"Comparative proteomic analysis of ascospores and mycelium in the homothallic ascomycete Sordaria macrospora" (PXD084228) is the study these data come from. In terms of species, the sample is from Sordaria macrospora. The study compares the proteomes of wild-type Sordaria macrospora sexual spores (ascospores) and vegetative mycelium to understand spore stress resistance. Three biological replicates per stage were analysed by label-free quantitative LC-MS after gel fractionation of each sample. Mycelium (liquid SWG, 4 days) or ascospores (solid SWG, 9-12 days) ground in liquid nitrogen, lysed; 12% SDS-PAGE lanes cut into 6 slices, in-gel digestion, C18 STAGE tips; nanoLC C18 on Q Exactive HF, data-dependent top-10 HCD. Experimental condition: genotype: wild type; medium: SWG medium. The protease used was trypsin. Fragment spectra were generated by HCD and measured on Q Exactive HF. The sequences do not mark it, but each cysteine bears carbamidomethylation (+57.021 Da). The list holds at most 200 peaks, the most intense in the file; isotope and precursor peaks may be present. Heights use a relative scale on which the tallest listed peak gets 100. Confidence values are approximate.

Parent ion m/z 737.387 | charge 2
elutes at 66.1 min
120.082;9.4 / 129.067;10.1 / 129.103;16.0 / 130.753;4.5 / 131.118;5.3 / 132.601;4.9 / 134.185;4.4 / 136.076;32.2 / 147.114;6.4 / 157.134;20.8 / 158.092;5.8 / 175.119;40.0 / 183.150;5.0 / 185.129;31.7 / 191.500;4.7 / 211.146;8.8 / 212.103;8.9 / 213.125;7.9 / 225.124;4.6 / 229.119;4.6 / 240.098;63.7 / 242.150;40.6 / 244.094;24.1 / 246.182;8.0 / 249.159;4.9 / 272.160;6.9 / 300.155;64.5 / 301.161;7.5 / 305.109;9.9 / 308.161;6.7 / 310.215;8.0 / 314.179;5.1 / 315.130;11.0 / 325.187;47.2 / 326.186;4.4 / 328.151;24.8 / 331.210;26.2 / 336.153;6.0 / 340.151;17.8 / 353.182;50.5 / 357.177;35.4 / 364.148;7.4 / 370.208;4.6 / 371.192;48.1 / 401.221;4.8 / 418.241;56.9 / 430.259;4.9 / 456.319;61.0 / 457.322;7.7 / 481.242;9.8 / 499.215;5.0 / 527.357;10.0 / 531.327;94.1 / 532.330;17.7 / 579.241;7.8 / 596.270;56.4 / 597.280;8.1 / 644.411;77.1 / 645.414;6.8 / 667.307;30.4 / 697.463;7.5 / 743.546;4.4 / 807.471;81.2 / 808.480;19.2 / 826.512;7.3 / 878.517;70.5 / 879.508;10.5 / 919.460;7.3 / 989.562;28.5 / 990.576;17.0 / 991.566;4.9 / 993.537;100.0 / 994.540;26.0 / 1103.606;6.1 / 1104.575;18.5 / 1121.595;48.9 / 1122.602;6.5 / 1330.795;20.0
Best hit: (pyro)-QQIQDAYILSGVR 99%
PTMs: cyclisation to pyroglutamate on the N-terminus
Molecular formula: C65H104N18O21
Bonds covered: 10 of 12
Protein match: acetyl-CoA C-acetyltransferase (SMACR_04779, A0A8S9A127)
Location: 33-45
Taxon: Sordaria macrospora
Neutral mass: 1472.759 Da
Stretches of unproven order: Q1-Q2, G11-V12
Annotated peaks:
* 136.08 = Y immonium
* 158.09 = y1-NH3
* 175.12 = y1
* 212.10 = a2
* 240.10 = b2
* 242.15 = int. QI
* 244.09 = int. QD
* 314.18 = y3-NH3
* 315.13 = int. QDA
* 325.19 = a3
* 331.21 = y3
* 336.15 = b3-NH3
* 353.18 = b3
* 357.18 = int. IQD
* 370.21 = int. QIQ
* 418.24 = y4
* 481.24 = b4
* 531.33 = y5
* 532.33 = y5 iso1
* 579.24 = b5-NH3
* 596.27 = b5
* 644.41 = y6
* 645.41 = y6 iso1
* 667.31 = b6
* 807.47 = y7
* 808.48 = y7 iso1
* 878.52 = y8
* 993.54 = y9
* 994.54 = y9 iso1
* 1104.58 = y10-NH3
* 1121.60 = y10
* 1122.60 = y10 iso1